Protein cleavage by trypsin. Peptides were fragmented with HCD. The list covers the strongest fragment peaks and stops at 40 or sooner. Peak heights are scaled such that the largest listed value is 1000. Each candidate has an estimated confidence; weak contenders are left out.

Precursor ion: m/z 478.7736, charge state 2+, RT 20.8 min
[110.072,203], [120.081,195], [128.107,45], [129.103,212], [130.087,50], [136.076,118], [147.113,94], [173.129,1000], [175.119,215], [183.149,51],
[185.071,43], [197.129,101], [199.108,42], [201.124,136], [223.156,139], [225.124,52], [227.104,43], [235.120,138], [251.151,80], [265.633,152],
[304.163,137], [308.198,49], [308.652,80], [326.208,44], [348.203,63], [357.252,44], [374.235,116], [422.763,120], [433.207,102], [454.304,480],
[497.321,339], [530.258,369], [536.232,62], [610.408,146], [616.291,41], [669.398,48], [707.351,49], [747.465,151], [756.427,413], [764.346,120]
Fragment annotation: 147.113 = y(1) +K, 357.252 = y(3) +PI, 454.304 = y(4) +P, 669.398 = y(6) +SQ, 756.427 = y(7) +S, 201.124 = b(2) +SI, 129.103 = y(1)-H2O, 130.087 = y(1)-NH3, 173.129 = a(2), 308.198 = internal PPI
Best candidate: SISSQPPIK [98%]
Mods: none | Elemental formula: C42H73N11O14 | Theoretical neutral mass: 955.5338 Da | Intensity explained: 42% | Order not shown by the fragments: S1-I2, S4-Q5, P7-I8
Probable second peptide in the scan: LPHIPRPK, charge 2, m/z 479.30; its peaks: 348.203 = b(3), 497.321 = y(4), 610.408 = y(5), 747.465 = y(6)